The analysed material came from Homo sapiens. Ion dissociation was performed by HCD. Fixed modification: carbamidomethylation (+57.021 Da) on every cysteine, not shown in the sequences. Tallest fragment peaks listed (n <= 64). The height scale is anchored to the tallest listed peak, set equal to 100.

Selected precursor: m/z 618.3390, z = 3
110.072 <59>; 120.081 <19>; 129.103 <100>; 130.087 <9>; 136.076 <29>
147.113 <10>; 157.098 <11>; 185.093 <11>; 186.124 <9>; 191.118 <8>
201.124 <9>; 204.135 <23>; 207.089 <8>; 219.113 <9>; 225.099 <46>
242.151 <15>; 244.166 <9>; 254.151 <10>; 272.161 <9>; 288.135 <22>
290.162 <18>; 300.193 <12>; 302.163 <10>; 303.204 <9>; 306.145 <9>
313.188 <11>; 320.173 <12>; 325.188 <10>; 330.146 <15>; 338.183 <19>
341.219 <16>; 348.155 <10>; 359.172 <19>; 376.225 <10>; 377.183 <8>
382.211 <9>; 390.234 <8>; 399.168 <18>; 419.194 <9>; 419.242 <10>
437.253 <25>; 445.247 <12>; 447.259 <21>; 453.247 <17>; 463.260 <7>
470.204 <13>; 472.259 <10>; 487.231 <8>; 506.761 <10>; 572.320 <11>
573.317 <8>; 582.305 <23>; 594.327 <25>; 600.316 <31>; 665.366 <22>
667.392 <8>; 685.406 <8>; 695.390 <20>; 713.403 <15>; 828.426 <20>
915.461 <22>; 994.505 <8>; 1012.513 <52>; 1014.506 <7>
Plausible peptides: {"HSIVYLKPSYAFGSVGK": 0.99}
Modifications: none
Elemental formula: C88H133N21O23
Mass error: +3.7 ppm
Matched intensity: 75%
Bonds covered: 15 of 16
Precursor neutral mass: 1851.995 Da
Order not fixed by the main ion series: H1-S2
Identified fragments: 110.072: immonium H, 120.081: immonium F, 129.103: y1-H2O+, 130.087: y1-NH3+, 136.076: immonium Y, 147.113: y1+, 157.098: internal VG, 185.093: internal PS, 186.124: y2-H2O+, 191.118: internal AF-CO, 201.124: internal SI, 204.135: y2+, 207.089: b2-H2O+, 219.113: internal AF, 225.099: b2+, 300.193: internal SIV, 303.204: y3+, 313.188: internal KPS, 320.173: b3-H2O+, 330.146: internal PSY-H2O, 338.183: b3+, 348.155: internal PSY, 376.225: internal IVY, 390.234: y4+, 419.194: internal PSYA, 419.242: b4-H2O+, 437.253: b4+, 447.259: y5+, 463.260: internal SIVY, 506.761: y10++, 572.320: a5+, 582.305: b5-H2O+, 594.327: y6+, 600.316: b5+, 665.366: y7+, 685.406: a6+, 695.390: b6-H2O+, 713.403: b6+, 828.426: y8+, 915.461: y9+, 994.505: y10-H2O+, 1012.513: y10+